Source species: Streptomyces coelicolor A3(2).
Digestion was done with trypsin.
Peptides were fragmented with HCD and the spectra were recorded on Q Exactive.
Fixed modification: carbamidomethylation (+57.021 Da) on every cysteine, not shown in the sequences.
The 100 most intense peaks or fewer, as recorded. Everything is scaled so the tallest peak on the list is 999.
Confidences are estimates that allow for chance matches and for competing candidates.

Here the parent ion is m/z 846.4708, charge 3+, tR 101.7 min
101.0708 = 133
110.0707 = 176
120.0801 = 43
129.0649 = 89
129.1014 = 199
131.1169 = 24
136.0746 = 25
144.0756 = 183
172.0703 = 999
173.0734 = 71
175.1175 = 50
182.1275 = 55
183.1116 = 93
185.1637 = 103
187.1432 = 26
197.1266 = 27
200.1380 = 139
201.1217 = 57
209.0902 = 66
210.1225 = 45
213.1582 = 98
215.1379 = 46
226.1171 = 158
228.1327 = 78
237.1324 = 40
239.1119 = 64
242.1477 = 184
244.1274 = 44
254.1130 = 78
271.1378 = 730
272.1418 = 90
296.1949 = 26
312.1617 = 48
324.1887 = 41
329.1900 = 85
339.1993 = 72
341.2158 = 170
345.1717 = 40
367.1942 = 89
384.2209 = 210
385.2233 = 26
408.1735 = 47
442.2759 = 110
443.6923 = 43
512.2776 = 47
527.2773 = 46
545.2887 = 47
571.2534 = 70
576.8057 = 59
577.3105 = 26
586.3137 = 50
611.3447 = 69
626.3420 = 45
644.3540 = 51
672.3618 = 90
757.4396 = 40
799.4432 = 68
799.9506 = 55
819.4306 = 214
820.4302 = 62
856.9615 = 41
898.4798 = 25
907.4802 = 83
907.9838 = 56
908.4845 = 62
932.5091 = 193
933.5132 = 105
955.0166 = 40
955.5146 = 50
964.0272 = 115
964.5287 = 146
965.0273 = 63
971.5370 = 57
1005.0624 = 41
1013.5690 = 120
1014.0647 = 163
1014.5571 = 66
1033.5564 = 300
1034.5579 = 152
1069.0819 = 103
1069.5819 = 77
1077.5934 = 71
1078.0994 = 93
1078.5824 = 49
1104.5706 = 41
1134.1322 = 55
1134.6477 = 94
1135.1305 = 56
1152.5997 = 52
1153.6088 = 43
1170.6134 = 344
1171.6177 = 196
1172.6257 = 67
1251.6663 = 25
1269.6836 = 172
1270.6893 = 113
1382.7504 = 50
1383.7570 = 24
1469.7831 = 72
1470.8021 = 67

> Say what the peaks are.
y1 at 175.12, y3 at 329.19, y4 at 442.28, y6 at 672.36, y7 at 819.43, y8 at 932.51, y9 at 1033.56, y10 at 1170.61, y11 at 1269.68, y14++ at 799.44, y15++ at 856.96, y16++ at 907.48, y17++ at 964.03, y18++ at 1013.57, y19++ at 1077.59, y20++ at 1134.13, b1 at 172.07, b2 at 271.14, b3 at 384.22, b4 at 512.28, b5 at 611.34, y3-NH3 at 312.16, y10-H2O at 1152.60, y10-H2O++ at 576.81, y11-H2O at 1251.67, y16-H2O++ at 898.48, y17-H2O++ at 955.02, y19-NH3++ at 1069.08, b2-NH3 at 254.11, b3-NH3 at 367.19, b11-NH3++ at 626.34, a1 at 144.08, int. SI-H2O at 183.11, int. VL-CO at 185.16, int. IT-CO at 187.14, int. IT-H2O at 197.13, int. QV-CO at 200.14, int. SI at 201.12, int. VL at 213.16, int. IT at 215.14, int. QV at 228.13, int. VH at 237.13, int. HT at 239.11, int. LQ at 242.15, int. DK at 244.13, int. VLQ at 341.22, int. TDK at 345.17, imm. Q at 101.07, imm. H at 110.07, imm. F at 120.08, b1 isotope at 173.07, b2 isotope at 272.14, b3 isotope at 385.22, y10-H2O++ isotope at 577.31, y14++ isotope at 799.95, y7 isotope at 820.43, y16++ isotope at 907.98, y16++ 2nd isotope at 908.48, y8 isotope at 933.51, y17-H2O++ isotope at 955.51, y17++ isotope at 964.53, y17++ 2nd isotope at 965.03, y18++ isotope at 1014.06, y9 isotope at 1034.56, y19-NH3++ isotope at 1069.58, y19++ isotope at 1078.10, y10-H2O isotope at 1153.61, y10 isotope at 1171.62, y10 2nd isotope at 1172.63, y11 isotope at 1270.69

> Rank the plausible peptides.
(carb)-QVLQVITDKSIVHTLFTEIGPR (confidence 0.90)

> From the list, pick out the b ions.
b1, b2, b3, b4 and b5.

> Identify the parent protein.
Large ribosomal subunit protein bL17 (rplQ, O86775), residues 65 to 86.

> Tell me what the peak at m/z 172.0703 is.
Identity of m/z 172.0703: b1 - the first residue (Q), charge 1+.